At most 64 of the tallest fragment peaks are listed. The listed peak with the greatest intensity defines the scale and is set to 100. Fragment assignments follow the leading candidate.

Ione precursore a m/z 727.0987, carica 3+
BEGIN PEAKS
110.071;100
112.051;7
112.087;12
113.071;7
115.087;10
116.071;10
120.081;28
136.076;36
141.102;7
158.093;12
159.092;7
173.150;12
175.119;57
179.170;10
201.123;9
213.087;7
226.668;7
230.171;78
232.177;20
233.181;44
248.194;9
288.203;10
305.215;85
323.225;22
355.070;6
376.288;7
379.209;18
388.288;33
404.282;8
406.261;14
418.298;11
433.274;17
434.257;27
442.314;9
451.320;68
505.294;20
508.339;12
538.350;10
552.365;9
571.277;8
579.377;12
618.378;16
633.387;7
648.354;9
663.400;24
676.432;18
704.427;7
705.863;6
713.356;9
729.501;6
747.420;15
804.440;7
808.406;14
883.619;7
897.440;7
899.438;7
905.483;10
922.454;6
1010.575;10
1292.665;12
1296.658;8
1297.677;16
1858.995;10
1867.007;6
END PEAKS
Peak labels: 451.320 y1 | 883.619 y2 | 442.314 y2²⁺ | 434.257 b1 | 505.294 b2 | 618.378 b3 | 747.420 b4 | 804.440 b5 | 905.483 b6 | 1296.658 b9 | 406.261 a1 | 136.076 immonium Y | 305.215 whole tag
Candidate sequences:
* [+304.2071]-EAIEGTYIDK[+304.2071]K[+304.2071]	very strong
PTMs: a TMTpro tag on the N-terminus, a TMTpro tag on K10 and a TMTpro tag on K11
Theoretical neutral mass: 2178.2718 Da
Precursor mass error: +1.1 ppm
Share of listed intensity explained: 28%
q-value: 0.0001
Observed mass: 2178.274 Da
Stretches of unproven order: Y7-D9

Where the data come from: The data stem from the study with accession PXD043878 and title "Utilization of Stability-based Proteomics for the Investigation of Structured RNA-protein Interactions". Source organism: Homo sapiens. Experimental condition: strain: LNCaP; material: nuclear lysate. Digested with trypsin. Run on Orbitrap Exploris 480, fragmented with HCD.